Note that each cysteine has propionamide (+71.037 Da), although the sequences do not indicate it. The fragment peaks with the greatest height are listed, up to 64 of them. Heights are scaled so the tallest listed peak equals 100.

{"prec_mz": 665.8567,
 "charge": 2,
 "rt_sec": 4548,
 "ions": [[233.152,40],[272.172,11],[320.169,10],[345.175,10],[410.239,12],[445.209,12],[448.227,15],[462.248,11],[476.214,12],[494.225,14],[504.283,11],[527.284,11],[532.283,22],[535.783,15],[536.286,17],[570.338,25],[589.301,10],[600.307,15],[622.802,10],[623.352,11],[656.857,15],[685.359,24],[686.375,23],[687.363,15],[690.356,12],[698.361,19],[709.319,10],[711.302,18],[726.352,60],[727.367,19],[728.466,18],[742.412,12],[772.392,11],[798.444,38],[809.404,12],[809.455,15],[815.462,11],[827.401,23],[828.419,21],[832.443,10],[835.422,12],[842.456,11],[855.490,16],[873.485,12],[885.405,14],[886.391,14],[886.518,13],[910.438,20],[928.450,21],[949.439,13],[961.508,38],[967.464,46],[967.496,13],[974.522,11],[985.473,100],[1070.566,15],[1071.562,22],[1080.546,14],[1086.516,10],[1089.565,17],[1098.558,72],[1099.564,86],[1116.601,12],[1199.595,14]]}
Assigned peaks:
| m/z | ion |
|---|---|
| 233.15 | y2 |
| 476.21 | b4 |
| 589.30 | b5 |
| 600.31 | b11^2 |
| 656.86 | parent-H2O^2 |
| 698.36 | a6 |
| 709.32 | b6-NH3 |
| 726.35 | b6 |
| 742.41 | y7 |
| 809.40 | b7-H2O |
| 827.40 | b7 |
| 855.49 | y8 |
| 910.44 | b8-H2O |
| 928.45 | b8 |
| 967.46 | b9-H2O |
| 985.47 | b9 |
| 1070.57 | a10 |
| 1080.55 | b10-H2O |
| 1098.56 | b10 |
| 1099.56 | y10-NH3 |
| 1116.60 | y10 |
| 1199.60 | b11 |
Likeliest peptide: VDNFLHTTGITL (prob. 0.99)
Elemental formula: C60H95N15O19; Calculated mass: 1329.6929 Da; Error: +4.5 ppm; Matched intensity: 50%; Protein's organism: Homo sapiens; Precursor neutral mass: 1329.699 Da; Peptide ends: one end was not made by the enzyme; Order not fixed by the main ion series: V1-D2, N3-F4

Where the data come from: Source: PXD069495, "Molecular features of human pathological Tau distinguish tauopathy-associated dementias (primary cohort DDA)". The sample originates from Homo sapiens. Recorded for this sample: material: cerebral cortex; clinical group: chronic traumatic encephalopathy; extract: sarkosyl-insoluble fraction. Protease used: trypsin. Instrument for these spectra: timsTOF Pro.